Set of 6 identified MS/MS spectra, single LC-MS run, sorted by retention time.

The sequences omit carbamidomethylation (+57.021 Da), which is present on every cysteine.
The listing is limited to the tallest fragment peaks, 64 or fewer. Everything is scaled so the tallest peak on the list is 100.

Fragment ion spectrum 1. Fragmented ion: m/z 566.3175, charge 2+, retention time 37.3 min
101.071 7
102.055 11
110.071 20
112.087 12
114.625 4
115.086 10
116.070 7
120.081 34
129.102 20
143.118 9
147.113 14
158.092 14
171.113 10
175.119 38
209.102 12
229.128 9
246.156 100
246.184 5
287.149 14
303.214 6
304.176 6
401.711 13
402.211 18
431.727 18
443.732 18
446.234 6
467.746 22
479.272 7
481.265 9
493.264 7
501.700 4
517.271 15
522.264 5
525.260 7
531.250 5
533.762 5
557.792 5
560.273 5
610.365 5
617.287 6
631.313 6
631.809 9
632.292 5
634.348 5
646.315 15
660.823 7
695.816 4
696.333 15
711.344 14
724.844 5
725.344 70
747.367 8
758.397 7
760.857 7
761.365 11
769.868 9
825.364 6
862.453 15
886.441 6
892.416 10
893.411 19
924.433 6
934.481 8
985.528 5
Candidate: GLVHDVHQVK (near certain, 99%)
Precursor neutral mass: 1130.620 Da
Peaks accounted for: 147.113 = y1 | 246.184 = y2 | 610.365 = y5 | 862.453 = y7 | 431.727 = y7++ | 481.265 = y8++ | 171.113 = b2 | 522.264 = b5 | 758.397 = b7 | 886.441 = b8 | 443.732 = b8++ | 985.528 = b9 | 493.264 = b9++ | 129.102 = y1-H2O | 143.118 = a2 | 101.071 = immonium Q | 110.071 = immonium H
Apparently also in the isolation window: FRETVSGDREAAEAR, charge 3, m/z 565.28; its peaks: 175.119 = y1 | 246.156 = y2 | 304.176 = b2 | 446.234 = y4 | 517.271 = y5 | 646.315 = y6 | 892.416 = b8

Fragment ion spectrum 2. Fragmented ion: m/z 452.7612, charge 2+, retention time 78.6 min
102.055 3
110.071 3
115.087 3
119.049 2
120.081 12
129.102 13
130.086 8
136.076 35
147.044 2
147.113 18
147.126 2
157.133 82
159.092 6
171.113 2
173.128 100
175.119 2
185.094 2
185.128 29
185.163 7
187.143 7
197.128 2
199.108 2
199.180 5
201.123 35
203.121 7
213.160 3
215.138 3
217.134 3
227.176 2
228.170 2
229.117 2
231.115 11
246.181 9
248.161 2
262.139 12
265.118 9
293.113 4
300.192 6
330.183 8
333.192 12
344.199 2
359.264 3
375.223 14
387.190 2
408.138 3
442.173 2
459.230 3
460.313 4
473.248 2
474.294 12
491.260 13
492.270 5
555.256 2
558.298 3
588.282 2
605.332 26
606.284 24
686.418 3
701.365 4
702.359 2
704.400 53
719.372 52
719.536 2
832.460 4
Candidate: SLVMVLDK (near certain, 99%)
Precursor neutral mass: 903.508 Da
Peaks accounted for: 147.113 = y1 | 262.139 = y2 | 375.223 = y3 | 474.294 = y4 | 605.332 = y5 | 704.400 = y6 | 201.123 = b2 | 300.192 = b3 | 129.102 = y1-H2O | 130.086 = y1-NH3 | 173.128 = a2 | 330.183 = internal VMV | 344.199 = internal LVM | 459.230 = internal MVLD
Apparently also in the isolation window: ALLDGTWK, charge 2, m/z 452.25; its peaks: 185.128 = b2 | 333.192 = y2 | 491.260 = y4 | 606.284 = y5 | 719.372 = y6 | 832.460 = y7

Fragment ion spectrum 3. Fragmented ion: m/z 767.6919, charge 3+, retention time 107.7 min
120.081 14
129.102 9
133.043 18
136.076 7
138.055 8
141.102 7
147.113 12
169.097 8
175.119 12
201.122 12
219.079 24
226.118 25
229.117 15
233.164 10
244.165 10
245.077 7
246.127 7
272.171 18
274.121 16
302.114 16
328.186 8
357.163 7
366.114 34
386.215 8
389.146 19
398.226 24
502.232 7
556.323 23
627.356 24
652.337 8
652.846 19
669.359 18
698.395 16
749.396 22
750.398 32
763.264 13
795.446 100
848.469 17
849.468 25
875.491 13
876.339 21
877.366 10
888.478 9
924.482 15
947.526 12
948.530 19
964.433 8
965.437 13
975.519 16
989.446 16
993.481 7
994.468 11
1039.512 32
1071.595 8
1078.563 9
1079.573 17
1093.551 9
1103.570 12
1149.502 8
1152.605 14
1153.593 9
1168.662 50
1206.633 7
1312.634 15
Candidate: AM(ox)CTGPELLCLDEPAAGLNPR (near certain, 99%)
Precursor neutral mass: 2300.054 Da
Peaks accounted for: 175.119 = y1 | 272.171 = y2 | 386.215 = y3 | 556.323 = y5 | 627.356 = y6 | 698.395 = y7 | 795.446 = y8 | 398.226 = y8++ | 924.482 = y9 | 1039.512 = y10 | 1152.605 = y11 | 1312.634 = y12 | 219.079 = b2 | 763.264 = b7 | 989.446 = b9 | 389.146 = internal CLD | 502.232 = internal LCLD | 133.043 = immonium C(cam)

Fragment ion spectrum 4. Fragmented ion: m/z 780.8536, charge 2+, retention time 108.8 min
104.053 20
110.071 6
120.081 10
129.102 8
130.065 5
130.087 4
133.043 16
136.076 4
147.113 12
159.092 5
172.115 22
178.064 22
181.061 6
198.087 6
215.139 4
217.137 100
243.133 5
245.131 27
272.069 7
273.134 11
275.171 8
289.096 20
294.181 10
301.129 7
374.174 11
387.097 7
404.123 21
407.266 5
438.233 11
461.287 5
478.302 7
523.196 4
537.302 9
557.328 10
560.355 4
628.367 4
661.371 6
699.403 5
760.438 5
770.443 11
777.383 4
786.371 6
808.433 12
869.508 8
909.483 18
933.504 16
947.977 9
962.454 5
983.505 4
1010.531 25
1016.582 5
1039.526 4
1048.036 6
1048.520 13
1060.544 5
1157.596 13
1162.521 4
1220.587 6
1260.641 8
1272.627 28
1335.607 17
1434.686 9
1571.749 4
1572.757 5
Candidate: CQDFTTGSWALFK (very likely, 90%)
Precursor neutral mass: 1559.693 Da
Peaks accounted for: 147.113 = y1 | 294.181 = y2 | 407.266 = y3 | 478.302 = y4 | 808.433 = y7 | 909.483 = y8 | 1010.531 = y9 | 1157.596 = y10 | 1272.627 = y11 | 289.096 = b2 | 404.123 = b3 | 129.102 = y1-H2O | 130.087 = y1-NH3 | 272.069 = b2-NH3 | 387.097 = b3-NH3 | 133.043 = a1 | 120.081 = immonium F | 159.092 = immonium W
Apparently also in the isolation window: NWDEFVAAAPALEK, charge 2, m/z 780.89; its peaks: 301.129 = b2 | 557.328 = y5 | 628.367 = y6 | 699.403 = y7 | 770.443 = y8 | 869.508 = y9 | 1016.582 = y10 | 1260.641 = y12

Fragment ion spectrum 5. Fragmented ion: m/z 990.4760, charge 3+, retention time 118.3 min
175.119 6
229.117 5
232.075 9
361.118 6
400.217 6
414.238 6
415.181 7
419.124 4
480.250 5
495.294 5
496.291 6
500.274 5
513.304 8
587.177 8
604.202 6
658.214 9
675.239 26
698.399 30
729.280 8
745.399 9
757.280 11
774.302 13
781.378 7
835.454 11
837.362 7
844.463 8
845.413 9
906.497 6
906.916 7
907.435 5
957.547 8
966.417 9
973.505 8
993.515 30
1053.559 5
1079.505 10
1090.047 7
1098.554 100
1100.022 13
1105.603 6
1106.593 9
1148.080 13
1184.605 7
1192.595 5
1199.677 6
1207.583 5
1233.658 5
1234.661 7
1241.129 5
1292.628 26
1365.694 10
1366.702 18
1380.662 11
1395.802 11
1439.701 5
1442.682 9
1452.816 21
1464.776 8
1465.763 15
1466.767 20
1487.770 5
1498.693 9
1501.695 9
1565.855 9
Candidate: ACEENAVPSGAINTIEEMFAHPQVQAR (very likely, 90%)
Precursor neutral mass: 2968.406 Da
Peaks accounted for: 175.119 = y1 | 698.399 = y6 | 835.454 = y7 | 906.497 = y8 | 1053.559 = y9 | 1184.605 = y10 | 1442.682 = y12 | 1098.554 = y20++ | 1148.080 = y21++ | 232.075 = b2 | 361.118 = b3 | 604.202 = b5 | 675.239 = b6 | 774.302 = b7 | 1090.047 = y20-NH3++ | 587.177 = b5-NH3 | 658.214 = b6-NH3 | 757.280 = b7-NH3 | 400.217 = internal AINT | 419.124 = internal CEE

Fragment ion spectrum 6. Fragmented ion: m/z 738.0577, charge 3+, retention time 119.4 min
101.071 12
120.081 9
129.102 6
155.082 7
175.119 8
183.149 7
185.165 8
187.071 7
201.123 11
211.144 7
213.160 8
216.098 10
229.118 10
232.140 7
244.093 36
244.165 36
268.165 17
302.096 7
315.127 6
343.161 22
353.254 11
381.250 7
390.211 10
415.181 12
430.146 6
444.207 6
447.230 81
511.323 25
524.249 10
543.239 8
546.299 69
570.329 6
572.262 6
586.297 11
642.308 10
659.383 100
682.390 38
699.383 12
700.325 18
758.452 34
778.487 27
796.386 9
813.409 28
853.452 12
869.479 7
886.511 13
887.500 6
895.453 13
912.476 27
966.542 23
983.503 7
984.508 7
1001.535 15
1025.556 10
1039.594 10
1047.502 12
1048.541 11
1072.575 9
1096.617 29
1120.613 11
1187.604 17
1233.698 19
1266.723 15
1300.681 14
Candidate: NEVTQQLVLDADQVLVGTNR (near certain, 99%)
Precursor neutral mass: 2211.151 Da
Peaks accounted for: 175.119 = y1 | 390.211 = y3 | 447.230 = y4 | 546.299 = y5 | 659.383 = y6 | 758.452 = y7 | 886.511 = y8 | 1001.535 = y9 | 1072.575 = y10 | 1187.604 = y11 | 1300.681 = y12 | 244.093 = b2 | 343.161 = b3 | 444.207 = b4 | 572.262 = b5 | 700.325 = b6 | 813.409 = b7 | 912.476 = b8 | 1025.556 = b9 | 869.479 = y8-NH3 | 984.508 = y9-NH3 | 796.386 = b7-NH3 | 895.453 = b8-NH3 | 216.098 = a2 | 185.165 = internal LV-CO | 187.071 = internal DA | 201.123 = internal VT | 213.160 = internal LV | 229.118 = internal EV | 302.096 = internal DAD | 315.127 = internal ADQ | 415.181 = internal LDAD | 101.071 = immonium Q
Apparently also in the isolation window: LPGLGGGFPGLPGLPK, charge 2, m/z 738.93; its peaks: 211.144 = b2 | 244.165 = y2 | 268.165 = b3 | 381.250 = b4 | 511.323 = y5 | 699.383 = b8 | 853.452 = b10 | 966.542 = b11 | 1039.594 = y11 | 1096.617 = y12 | 1120.613 = b13 | 1233.698 = b14 | 1266.723 = y14

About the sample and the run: Proteolytic enzyme: trypsin. Acquisition details: instrument Orbitrap Exploris 480, fragmentation HCD.